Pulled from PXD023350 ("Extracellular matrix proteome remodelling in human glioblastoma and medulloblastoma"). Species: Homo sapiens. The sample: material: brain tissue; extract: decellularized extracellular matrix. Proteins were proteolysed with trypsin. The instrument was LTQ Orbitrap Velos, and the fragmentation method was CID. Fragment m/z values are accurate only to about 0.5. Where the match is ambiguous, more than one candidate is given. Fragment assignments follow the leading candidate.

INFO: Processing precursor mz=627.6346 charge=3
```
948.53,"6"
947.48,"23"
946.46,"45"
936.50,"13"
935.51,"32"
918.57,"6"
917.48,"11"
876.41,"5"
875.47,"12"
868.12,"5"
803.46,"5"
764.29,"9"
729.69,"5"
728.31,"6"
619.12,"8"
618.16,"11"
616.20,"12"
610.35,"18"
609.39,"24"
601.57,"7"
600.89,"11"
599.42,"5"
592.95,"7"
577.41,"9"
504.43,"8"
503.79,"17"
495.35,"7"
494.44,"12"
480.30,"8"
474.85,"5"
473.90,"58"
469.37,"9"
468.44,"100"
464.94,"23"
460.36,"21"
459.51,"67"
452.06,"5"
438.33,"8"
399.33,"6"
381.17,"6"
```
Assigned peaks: y4 (494.44); y8 (935.51); y8^2 (468.44); y9^2 (503.79); y10^2 (577.41); b6 (728.31); b7 (875.47); b7^2 (438.33); b8 (946.46); b8^2 (473.90); b14^2 (803.46); b15^2 (868.12); y8-18^2 (459.51); b8-18^2 (464.94); b7 iso1 (876.41); y8 iso1 (936.50); b8 iso1 (947.48)
Proposed sequence: [+57.0215]-DGHFTLFAPTNEAFEK
Confidence: very low
Alternative assignments: DGH[+57.0215]FTLFAPTNEAFEK (very low)
These differ only in where the modification sits.
Precursor neutral mass: 1879.882 Da